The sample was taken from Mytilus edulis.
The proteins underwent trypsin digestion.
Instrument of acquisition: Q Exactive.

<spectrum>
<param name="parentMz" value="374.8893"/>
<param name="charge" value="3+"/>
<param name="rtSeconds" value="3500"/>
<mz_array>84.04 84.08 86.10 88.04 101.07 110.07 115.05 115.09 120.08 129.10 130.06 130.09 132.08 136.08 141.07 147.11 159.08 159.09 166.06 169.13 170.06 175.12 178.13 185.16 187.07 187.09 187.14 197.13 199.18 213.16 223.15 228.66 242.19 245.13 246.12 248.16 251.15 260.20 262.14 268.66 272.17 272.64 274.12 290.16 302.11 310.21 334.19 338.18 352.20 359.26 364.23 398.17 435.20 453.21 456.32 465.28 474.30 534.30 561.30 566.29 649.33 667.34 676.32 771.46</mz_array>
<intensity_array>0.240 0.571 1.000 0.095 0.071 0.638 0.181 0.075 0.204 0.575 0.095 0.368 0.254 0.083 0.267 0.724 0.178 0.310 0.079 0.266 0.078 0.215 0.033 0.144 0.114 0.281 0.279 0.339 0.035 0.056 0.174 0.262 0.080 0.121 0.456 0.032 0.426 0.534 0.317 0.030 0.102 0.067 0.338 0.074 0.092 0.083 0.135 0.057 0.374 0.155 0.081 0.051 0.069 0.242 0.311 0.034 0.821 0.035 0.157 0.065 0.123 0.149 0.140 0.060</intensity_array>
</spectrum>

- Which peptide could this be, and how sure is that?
  TIHLSDPVLK
Probability: 99%

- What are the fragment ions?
  147.11 is y1; 260.20 is y2; 359.26 is y3; 456.32 is y4; 228.66 is y4²⁺; 771.46 is y7; 352.20 is b3; 465.28 is b4; 667.34 is b6; 129.10 is y1-H2O; 130.09 is y1-NH3; 242.19 is y2-H2O; 197.13 is b2-H2O; 334.19 is b3-H2O; 534.30 is b5-H2O; 649.33 is b6-H2O; 187.14 is a2; 310.21 is internal PVL; 338.18 is internal HLS; 364.23 is internal IHL; 453.21 is internal HLSD; 84.08 is immonium K-NH3; 86.10 is immonium L/I; 88.04 is immonium D; 110.07 is immonium H